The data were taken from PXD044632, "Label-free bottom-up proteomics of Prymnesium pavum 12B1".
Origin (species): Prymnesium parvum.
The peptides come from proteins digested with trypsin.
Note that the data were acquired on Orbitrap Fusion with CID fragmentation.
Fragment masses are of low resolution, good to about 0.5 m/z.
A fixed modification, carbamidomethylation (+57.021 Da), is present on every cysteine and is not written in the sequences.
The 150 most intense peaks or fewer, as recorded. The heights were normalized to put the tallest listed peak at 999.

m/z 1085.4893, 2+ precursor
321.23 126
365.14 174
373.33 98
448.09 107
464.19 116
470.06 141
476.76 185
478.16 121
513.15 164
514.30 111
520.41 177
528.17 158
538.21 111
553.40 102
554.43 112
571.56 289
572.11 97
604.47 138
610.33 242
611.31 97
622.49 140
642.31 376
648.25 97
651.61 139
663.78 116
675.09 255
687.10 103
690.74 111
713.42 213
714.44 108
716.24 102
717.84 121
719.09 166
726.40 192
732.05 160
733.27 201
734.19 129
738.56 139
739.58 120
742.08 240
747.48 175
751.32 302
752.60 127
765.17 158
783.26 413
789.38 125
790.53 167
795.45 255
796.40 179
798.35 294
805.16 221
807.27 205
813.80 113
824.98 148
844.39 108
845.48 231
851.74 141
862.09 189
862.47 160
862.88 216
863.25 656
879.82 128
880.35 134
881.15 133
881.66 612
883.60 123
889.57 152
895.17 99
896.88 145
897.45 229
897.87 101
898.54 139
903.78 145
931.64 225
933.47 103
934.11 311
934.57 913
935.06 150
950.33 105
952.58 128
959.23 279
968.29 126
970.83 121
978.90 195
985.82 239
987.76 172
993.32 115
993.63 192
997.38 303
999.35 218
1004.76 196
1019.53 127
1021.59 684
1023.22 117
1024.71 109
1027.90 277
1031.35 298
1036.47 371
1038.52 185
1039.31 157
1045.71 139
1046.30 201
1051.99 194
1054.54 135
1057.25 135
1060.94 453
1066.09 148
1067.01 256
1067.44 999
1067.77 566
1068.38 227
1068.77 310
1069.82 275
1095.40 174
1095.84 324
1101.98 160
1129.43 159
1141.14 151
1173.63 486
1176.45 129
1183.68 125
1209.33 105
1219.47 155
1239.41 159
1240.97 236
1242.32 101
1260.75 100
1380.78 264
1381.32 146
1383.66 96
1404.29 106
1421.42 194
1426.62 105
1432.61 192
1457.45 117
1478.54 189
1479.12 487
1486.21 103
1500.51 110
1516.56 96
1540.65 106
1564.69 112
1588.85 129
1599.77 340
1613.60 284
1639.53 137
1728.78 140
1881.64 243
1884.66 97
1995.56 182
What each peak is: 1173.63 -> y12, 783.26 -> b8, 642.31 -> y7, 1599.77 -> b16, 997.38 -> b10, 1613.60 -> y16, 713.42 -> y8, 993.63 -> y20^2, 1239.41 -> b12, 1728.78 -> y17, 880.35 -> b9-H2O, 844.39 -> y9, 714.44 -> y8 iso1, 1516.56 -> y15
Interpretation: IAAGEDPEDVNQSMAAGPGANR
Confidence: 99%
Calculated mass: 2168.9757 Da
Share of listed intensity explained: 11%
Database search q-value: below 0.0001
Protein: Signal recognition particle SRP54 subunit M-domain domain-containing protein (AB1Y20_016434, A0AB34ICQ4)
Location: 209-230
Residues whose order the peaks leave open: I1-A2, A3-E5, D9-V10, N11-Q12, G17-R22